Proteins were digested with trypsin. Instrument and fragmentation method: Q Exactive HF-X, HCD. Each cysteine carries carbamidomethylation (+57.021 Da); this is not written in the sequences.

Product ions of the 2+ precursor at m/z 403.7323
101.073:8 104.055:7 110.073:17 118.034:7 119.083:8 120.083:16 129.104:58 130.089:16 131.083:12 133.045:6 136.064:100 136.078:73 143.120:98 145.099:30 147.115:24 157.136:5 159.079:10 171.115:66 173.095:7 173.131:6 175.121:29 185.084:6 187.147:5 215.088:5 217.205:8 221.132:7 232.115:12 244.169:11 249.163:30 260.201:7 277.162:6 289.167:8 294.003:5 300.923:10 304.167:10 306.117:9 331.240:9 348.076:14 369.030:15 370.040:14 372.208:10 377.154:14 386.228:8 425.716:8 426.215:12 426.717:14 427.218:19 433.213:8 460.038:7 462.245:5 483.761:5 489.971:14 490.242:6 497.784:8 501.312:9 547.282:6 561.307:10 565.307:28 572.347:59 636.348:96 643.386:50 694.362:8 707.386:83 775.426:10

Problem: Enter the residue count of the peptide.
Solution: Number of residues: 8.

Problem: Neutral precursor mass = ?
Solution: M = (m/z − 1.00728) × 2 = 805.450 Da.

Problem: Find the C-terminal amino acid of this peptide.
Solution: Lysine, written K.

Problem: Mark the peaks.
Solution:
y1: 147.115
y2: 260.201
y3: 331.240
y5: 565.307
y6: 636.348
y7: 707.386
b2: 171.115
y1-H2O: 129.104
y1-NH3: 130.089
y5-CH4SO: 501.312
y6-CH4SO: 572.347
y7-CH4SO: 643.386
a2: 143.120
int. ASM(ox): 306.117
int. AASM(ox): 377.154
immonium M: 104.055

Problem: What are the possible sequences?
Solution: VAASM(ox)ALK
Conf.: firm

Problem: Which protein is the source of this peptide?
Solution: Elongation factor G (fusA, A0A2R7ZU98, Carnobacterium divergens), residues 583 to 590 (shared; other genes: 1).

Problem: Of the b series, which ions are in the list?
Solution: b2.

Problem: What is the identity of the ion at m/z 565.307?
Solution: Identity of m/z 565.307: y5 - the last 5 residues (SMALK), charge 1+.